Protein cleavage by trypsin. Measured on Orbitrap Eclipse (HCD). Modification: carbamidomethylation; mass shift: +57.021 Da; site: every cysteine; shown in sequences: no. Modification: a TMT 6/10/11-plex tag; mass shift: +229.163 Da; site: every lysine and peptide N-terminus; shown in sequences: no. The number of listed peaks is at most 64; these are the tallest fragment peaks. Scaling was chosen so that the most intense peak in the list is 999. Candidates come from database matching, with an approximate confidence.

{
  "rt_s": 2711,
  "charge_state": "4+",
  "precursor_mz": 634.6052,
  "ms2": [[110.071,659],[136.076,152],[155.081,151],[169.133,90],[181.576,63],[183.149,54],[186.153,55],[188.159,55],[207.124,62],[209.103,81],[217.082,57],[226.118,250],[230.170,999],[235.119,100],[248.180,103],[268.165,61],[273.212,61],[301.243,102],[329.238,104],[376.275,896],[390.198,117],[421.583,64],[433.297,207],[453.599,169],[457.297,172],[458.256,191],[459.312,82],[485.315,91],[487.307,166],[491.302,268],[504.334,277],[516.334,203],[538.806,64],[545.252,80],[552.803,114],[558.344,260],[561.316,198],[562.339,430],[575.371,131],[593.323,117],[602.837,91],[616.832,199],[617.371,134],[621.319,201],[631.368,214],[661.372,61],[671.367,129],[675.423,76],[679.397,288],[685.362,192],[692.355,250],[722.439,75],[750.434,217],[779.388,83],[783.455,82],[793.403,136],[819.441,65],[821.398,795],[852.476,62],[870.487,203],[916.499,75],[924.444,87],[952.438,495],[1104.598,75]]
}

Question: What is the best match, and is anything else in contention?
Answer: RKPEYEPIGSTDEAQK
Chance of being right: 0.99

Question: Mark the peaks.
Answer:
| m/z | ion |
|---|---|
| 136.076 | immonium Y |
| 230.170 | intact tag |
| 268.165 | int. PIG |
| 376.275 | y1 |
| 453.599 | b7^3 |
| 485.315 | b4^2 |
| 487.307 | y2-17 |
| 504.334 | y2 |
| 558.344 | y3-17 |
| 575.371 | y3 |
| 631.368 | b6^2 |
| 819.441 | y5 |
| 916.499 | b12^2 |
Another precursor seems to contribute: NNYAEMHAYM[Oxidation]GK/3 at m/z 634.98, with y2 433.297, b2 458.256, b3 621.319, b4 692.355, b5 821.398, b6 952.438